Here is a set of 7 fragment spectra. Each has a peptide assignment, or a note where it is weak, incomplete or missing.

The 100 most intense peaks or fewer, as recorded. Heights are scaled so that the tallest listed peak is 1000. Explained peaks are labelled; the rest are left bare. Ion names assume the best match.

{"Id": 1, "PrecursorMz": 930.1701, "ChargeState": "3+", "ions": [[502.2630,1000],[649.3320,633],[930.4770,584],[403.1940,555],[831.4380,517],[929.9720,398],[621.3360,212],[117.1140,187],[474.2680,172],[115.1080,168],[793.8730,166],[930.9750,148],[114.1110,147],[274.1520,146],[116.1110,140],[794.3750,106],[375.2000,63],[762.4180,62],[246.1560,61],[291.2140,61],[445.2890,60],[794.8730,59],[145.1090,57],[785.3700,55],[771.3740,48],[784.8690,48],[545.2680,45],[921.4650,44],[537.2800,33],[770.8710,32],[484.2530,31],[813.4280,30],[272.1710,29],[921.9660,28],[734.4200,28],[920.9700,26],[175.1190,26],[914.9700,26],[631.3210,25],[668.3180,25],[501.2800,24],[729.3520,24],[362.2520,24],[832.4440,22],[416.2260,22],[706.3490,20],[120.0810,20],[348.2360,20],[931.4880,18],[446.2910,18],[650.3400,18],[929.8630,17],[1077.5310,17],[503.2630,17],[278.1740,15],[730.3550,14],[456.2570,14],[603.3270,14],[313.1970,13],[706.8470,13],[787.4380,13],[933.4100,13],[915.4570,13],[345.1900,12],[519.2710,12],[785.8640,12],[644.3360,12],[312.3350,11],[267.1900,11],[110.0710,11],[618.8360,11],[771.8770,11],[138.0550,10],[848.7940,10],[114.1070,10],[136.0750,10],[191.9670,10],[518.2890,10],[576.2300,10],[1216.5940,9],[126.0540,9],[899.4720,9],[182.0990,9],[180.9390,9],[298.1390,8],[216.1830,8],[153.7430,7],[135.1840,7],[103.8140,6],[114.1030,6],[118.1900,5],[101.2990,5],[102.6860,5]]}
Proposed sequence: not identified
Observed mass: 2787.488 Da

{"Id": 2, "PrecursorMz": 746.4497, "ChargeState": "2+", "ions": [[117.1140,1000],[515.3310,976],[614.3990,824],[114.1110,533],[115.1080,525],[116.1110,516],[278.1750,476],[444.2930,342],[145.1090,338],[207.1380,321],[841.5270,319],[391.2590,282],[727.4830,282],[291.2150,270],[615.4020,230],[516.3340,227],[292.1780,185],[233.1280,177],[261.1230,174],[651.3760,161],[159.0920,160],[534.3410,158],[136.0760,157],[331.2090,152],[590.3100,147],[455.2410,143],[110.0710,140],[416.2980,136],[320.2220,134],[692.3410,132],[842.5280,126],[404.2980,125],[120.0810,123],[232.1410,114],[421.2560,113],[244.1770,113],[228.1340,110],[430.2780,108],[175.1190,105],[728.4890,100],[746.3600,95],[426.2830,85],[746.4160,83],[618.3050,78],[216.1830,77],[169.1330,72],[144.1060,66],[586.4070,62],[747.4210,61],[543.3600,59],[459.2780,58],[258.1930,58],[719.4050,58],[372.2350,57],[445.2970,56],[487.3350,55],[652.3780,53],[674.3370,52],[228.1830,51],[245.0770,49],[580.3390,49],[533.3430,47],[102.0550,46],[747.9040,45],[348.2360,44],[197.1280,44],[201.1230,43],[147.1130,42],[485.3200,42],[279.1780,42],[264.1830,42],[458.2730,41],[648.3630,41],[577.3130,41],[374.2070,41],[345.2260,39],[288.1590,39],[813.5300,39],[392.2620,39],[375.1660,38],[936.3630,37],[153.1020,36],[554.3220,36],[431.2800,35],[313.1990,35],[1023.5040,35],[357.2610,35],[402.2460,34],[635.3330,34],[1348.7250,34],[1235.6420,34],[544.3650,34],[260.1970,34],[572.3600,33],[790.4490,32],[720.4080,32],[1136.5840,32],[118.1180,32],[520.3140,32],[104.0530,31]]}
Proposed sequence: no confident match
Observed mass: 1490.885 Da

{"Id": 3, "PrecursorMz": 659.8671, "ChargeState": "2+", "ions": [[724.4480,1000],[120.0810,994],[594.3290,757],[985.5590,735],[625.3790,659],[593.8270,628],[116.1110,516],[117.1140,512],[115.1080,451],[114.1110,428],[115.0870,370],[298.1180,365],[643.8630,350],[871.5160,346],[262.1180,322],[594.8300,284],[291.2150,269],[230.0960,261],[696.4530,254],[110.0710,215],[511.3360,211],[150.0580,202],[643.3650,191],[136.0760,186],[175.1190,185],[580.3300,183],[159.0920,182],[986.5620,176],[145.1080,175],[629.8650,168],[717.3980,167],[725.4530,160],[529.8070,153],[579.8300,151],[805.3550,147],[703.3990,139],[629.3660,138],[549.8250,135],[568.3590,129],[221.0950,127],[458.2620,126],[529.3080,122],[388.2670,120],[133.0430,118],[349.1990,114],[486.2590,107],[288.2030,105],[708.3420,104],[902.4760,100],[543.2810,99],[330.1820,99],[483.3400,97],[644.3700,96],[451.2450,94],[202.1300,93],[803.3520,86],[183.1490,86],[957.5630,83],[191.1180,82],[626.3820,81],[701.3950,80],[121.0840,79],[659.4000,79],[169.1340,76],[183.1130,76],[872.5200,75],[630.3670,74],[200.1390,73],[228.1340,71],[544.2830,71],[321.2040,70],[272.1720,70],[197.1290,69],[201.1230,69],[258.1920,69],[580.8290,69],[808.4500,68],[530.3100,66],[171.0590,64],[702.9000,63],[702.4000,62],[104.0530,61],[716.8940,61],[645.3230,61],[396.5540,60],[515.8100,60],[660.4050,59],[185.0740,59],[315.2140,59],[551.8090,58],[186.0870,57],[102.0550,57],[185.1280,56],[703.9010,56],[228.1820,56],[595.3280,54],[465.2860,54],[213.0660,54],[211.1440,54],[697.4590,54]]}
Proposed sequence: no confident match
Observed mass: 1317.720 Da

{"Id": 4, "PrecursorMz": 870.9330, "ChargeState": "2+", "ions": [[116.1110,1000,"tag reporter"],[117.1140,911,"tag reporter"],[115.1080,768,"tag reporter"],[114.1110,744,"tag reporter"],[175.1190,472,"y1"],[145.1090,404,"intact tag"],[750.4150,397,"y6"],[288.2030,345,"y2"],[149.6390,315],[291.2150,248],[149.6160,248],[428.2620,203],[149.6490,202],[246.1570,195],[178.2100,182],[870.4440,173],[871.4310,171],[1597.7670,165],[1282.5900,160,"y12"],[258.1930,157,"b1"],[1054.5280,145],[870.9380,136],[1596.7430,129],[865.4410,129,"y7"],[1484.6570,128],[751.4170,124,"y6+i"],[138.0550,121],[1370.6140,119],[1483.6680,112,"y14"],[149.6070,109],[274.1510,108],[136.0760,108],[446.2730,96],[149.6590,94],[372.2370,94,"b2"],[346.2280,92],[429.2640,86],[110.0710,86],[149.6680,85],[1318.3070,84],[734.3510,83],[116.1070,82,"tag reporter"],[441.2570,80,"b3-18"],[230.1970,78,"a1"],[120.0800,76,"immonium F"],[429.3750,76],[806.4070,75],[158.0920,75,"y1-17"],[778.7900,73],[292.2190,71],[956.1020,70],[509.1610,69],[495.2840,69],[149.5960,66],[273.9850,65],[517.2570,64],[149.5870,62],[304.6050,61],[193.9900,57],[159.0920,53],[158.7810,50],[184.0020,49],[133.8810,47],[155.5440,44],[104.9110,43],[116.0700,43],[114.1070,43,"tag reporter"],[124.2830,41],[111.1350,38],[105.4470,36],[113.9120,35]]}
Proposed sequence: (+144.10)-LNSGGSSEDSFVEIR [likely, 80%] or other [unlikely, 20%]
Observed mass: 1739.851 Da

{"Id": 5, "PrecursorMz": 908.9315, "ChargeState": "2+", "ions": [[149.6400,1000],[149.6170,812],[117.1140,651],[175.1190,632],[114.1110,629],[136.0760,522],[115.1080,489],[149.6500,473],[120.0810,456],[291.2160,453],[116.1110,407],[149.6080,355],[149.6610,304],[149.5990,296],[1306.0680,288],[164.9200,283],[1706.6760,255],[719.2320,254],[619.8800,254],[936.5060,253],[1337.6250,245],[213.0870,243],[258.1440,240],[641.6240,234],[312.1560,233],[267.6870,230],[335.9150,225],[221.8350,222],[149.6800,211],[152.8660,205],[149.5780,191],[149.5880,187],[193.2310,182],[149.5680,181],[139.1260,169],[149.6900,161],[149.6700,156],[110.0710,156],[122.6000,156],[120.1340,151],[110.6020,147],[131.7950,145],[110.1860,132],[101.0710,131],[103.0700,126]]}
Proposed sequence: unknown
Observed mass: 1815.848 Da

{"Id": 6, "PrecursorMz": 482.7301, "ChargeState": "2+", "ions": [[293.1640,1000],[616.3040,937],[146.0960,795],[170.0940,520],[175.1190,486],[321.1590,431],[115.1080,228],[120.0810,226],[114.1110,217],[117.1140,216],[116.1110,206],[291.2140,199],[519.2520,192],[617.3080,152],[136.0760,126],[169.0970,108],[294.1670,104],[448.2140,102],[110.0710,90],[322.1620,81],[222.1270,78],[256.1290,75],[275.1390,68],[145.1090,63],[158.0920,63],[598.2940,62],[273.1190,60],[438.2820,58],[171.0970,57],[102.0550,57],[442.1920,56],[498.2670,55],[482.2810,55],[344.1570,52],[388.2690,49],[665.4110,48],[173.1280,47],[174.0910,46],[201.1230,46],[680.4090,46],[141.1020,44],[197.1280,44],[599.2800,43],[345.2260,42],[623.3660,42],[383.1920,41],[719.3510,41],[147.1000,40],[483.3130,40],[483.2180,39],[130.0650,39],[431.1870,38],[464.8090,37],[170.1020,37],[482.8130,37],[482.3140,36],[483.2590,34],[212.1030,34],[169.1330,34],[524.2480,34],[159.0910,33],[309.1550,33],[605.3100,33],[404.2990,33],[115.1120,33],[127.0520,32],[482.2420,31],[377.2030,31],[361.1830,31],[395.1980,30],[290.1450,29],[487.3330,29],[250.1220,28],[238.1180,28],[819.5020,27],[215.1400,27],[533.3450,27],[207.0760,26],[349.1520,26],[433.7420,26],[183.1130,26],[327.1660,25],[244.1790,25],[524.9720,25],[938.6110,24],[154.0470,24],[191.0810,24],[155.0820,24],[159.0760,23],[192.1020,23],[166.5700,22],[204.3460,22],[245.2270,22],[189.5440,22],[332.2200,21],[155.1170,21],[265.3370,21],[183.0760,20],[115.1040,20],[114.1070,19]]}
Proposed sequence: not identified
Observed mass: 963.446 Da

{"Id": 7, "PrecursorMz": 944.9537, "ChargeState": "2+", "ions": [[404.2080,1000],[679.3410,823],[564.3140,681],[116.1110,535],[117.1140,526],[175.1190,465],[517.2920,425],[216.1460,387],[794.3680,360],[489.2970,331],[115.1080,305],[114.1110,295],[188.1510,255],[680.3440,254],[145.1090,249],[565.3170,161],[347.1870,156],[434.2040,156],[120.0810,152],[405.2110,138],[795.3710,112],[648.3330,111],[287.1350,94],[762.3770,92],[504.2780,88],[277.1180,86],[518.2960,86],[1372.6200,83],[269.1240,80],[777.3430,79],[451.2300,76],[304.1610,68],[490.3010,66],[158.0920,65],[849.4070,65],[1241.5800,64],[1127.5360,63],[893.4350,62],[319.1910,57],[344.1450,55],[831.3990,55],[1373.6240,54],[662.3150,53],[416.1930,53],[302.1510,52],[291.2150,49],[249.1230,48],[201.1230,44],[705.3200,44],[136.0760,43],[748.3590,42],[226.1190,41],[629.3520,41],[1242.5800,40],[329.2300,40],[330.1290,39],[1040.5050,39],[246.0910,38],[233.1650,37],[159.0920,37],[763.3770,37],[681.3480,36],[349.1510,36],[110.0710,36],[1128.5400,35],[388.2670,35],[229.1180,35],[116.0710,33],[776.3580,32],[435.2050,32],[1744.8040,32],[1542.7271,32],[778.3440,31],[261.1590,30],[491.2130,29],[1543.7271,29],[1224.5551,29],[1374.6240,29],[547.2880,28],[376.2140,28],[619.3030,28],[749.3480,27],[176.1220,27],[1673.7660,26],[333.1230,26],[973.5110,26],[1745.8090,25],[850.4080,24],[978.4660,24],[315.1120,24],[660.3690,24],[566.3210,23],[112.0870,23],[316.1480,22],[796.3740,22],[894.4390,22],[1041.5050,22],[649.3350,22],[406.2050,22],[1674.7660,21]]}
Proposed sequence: no confident match
Observed mass: 1887.893 Da

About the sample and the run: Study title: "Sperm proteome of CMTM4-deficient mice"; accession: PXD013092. Species: Mus musculus. The protein sample was treated with trypsin for digestion. Source instrument: Q Exactive.